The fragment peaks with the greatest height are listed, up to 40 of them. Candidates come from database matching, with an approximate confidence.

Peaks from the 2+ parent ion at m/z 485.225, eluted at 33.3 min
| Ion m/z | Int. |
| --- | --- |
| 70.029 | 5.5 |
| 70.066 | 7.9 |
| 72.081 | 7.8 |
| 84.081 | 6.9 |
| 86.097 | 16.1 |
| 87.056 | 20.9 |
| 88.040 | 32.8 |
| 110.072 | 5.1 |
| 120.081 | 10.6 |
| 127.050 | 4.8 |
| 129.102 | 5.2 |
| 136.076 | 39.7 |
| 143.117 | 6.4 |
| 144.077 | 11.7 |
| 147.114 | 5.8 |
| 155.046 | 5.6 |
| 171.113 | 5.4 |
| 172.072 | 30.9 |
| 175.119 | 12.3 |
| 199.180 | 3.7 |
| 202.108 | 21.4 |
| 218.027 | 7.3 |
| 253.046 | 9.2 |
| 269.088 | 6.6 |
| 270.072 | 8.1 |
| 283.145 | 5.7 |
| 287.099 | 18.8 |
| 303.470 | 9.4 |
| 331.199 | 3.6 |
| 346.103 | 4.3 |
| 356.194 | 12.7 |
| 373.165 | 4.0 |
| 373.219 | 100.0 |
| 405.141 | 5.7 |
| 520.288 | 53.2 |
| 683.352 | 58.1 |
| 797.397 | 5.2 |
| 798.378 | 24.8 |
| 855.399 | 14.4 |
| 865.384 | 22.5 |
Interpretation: NGDYFPTR
Confidence: 0.99
Cleavages seen: 6 of 7
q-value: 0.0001
From protein: 26S proteasome non-ATPase regulatory subunit 4 (Rpn10, P55035)
Position in protein: 18-25
Taxon: Drosophila melanogaster
Labelled peaks:
imm. P: 70.066
a1: 87.056
imm. D: 88.040
imm. F: 120.081
imm. Y: 136.076
a2: 144.077
b2-NH3: 155.046
b2: 172.072
y1: 175.119
b3-H2O: 269.088
b3-NH3: 270.072
b3: 287.099
y3-NH3: 356.194
y3: 373.219
y4: 520.288
y5: 683.352
y6: 798.378
y7: 855.399

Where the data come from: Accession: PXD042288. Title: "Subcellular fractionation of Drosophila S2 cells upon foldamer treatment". Species: Drosophila melanogaster. Sample details: material: cultured cells; medium: Schneider's Drosophila medium; time: 48 h. Proteins were subjected to digestion with trypsin. Mass spectrometer Q Exactive HF, fragmentation HCD.